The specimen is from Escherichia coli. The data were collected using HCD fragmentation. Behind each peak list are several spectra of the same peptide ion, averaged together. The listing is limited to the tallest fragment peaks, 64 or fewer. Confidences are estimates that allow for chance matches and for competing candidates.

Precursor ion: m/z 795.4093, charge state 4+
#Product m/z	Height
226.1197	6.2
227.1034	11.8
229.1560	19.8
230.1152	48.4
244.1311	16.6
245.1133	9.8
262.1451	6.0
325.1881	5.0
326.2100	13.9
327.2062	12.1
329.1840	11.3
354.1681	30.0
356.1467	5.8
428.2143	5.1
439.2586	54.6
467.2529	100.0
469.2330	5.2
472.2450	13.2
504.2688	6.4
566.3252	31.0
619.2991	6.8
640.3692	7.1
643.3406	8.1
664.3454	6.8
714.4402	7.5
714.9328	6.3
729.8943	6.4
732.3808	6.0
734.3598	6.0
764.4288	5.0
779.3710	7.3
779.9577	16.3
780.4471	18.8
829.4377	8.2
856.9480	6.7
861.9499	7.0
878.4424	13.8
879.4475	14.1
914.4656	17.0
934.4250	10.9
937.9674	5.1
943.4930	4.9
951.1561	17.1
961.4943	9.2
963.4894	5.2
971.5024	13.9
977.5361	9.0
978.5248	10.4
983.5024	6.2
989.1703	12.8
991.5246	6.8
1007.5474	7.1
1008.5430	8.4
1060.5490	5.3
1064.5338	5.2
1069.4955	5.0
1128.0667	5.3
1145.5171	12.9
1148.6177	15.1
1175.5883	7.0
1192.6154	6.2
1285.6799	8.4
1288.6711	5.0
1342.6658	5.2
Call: LVNPEELKQ[Deamidated]DAIDAVEQHGIVFIDEIDK
Probability correct: 60%
Lower-ranked matches: LVNPEELKQDAIDAVEQ[Deamidated]HGIVFIDEIDK 25%; something else 15%
Protein's organism: Escherichia coli
Ions assigned, taking the likeliest candidate:
y2-H2O+	244.13
y2-NH3+	245.11
y2+	262.15
b3+	327.21
int. PEE	356.15
int. AVEQ	428.21
int. PEEL	469.23
y4+	504.27
y5+	619.30
y11++	643.34
b6-H2O+	664.35
y6+	732.38
b20+++	734.36
y15++	856.95
y7+	879.45
y16++	914.47
y8-NH3+	961.49
y8+	978.52
y10+	1148.62
y21++	1192.62
y11+	1285.68